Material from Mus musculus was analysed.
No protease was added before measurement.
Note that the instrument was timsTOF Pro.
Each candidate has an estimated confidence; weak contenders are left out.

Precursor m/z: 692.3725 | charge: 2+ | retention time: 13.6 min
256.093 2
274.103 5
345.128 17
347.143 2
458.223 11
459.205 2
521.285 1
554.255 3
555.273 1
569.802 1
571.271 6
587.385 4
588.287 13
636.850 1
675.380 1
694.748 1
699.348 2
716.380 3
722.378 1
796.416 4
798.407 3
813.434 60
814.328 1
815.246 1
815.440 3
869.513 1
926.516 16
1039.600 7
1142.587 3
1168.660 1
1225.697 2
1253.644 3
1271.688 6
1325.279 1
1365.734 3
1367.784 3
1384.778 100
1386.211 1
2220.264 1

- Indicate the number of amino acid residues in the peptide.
  Residue count: 13.

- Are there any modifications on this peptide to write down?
  Yes, this peptide carries acetylation on the N-terminus.

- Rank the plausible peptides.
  {"(ac)-SSGALLPKPQMRG": "near certain, 99%"}

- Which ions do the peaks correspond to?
  256.093 (b3-18), 274.103 (b3), 458.223 (b5), 588.287 (y5), 716.380 (y6), 813.434 (y7), 926.516 (y8), 1039.600 (y9)